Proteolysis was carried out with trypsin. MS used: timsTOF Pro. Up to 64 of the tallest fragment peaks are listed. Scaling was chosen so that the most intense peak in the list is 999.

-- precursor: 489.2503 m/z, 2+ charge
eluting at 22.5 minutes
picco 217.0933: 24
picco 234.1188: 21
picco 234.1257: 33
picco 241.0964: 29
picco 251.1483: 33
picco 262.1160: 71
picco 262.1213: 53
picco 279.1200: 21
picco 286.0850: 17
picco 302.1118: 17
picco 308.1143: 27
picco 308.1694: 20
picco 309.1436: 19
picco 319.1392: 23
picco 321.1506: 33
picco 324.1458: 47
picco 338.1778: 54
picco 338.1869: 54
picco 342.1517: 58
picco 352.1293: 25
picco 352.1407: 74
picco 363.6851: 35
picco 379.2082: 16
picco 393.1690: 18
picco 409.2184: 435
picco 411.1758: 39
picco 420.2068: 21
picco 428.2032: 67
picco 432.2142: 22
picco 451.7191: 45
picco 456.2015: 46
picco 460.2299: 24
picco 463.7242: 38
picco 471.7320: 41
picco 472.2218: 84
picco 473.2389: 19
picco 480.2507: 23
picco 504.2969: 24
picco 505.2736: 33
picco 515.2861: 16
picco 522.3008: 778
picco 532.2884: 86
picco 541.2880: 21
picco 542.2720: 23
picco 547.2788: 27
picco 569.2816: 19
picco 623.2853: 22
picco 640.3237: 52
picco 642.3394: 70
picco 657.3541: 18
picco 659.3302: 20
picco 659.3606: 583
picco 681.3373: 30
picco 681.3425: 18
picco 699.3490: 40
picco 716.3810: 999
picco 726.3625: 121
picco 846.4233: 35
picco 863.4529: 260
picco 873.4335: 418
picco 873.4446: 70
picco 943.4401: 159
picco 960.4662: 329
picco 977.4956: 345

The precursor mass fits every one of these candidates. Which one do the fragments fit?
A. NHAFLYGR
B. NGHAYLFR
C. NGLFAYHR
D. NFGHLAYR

NFGHLAYR, candidate D. The number of matched b and y ions is 1 for A, 1 for B, 1 for C and 11 for D.

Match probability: 0.99
Fragment annotation:
338.1778	y2
409.2184	y3
522.3008	y4
659.3606	y5
716.3810	y6
863.4529	y7
262.1160	b2
319.1392	b3
456.2015	b4
569.2816	b5
640.3237	b6
321.1506	y2-NH3
505.2736	y4-NH3
642.3394	y5-NH3
699.3490	y6-NH3
846.4233	y7-NH3
302.1118	b3-NH3
623.2853	b6-NH3
234.1257	a2
428.2032	a4
541.2880	a5
480.2507	parent-H2O++
977.4956	parent
251.1483	int. HL
308.1694	int. GHL
379.2082	int. GHLA